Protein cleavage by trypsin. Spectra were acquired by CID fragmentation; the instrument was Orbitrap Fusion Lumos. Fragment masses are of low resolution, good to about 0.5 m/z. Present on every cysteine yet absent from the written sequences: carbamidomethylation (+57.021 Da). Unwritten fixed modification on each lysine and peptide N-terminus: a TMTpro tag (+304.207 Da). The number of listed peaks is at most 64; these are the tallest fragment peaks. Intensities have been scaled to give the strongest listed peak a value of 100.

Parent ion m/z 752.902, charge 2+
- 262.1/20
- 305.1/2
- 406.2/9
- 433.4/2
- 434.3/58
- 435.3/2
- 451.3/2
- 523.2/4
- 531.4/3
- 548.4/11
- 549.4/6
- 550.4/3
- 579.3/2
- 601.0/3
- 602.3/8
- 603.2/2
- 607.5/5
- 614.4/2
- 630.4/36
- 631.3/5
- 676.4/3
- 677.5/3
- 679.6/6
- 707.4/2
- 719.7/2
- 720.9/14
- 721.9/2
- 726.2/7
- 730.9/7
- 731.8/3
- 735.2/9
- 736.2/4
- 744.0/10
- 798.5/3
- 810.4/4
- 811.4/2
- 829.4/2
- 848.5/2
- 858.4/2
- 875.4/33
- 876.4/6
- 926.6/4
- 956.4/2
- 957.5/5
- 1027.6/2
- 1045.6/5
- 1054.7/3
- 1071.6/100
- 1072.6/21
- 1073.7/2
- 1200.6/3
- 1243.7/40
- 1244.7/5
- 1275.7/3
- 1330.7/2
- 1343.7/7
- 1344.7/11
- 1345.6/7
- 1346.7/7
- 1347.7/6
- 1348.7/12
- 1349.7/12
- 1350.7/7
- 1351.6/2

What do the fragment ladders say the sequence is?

The precursor ion at m/z 752.902 carries charge 2+, so its neutral mass is 1503.789 Da.

Take water plus a proton (19.018) as the start and read the y series from the C-terminus:
y2 262.1: +243.1 = possibly D + Q, or E + N, or G + W, or R + S (order not shown)
y 579.3: +317.2 = possibly M + W (order not shown)
y 707.4: +128.1 = Q
y 875.4: +168.0 = possibly A + P (order not shown)
y 1071.6: +196.2 = possibly P + V (order not shown)
MH+ exceeds the last y ion by 433.2, corresponding to E with the terminal +304.21

b ladder as read from the N-terminus, with a proton (1.007) as the base:
b1 434.3: +433.3 = E with the terminal +304.21
b2 531.4: +97.1 = P
b3 630.4: +99.0 = V
b5 798.5: +168.1 = possibly A + P (order not shown)
b6 926.6: +128.1 = Q
b7 1027.6: +101.0 = T
b9 1243.7: +216.1 = possibly D + T, or E + S (order not shown)
b10 1330.7: +87.0 = S
The gap from the last b ion to the whole peptide (MH+, less water) is 156.1, which corresponds to R

The steps fix EPV{168.1}QT{216.1}SR, where a mass stands for residues that they leave open.

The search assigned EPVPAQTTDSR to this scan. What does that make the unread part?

PA accounts for the 168.1 gap (calc. 168.090).
TD accounts for the 216.1 gap (calc. 216.075).
Whole peptide: calculated 1503.785 Da, measured 1503.789.

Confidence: almost certain, 99%
Fragment assignments: 262.1 y2, 406.2 a1, 434.3 b1, 435.3 b1 iso1, 531.4 b2, 579.3 y5, 602.3 a3, 630.4 b3, 631.3 b3 iso1, 707.4 y6, 744.0 prec-H2O(2+), 798.5 b5, 858.4 y8-NH3, 875.4 y8, 876.4 y8 iso1, 926.6 b6, 956.4 y9-H2O, 957.5 y9-NH3, 1027.6 b7, 1071.6 y10, 1072.6 y10 iso1, 1243.7 b9, 1244.7 b9 iso1, 1330.7 b10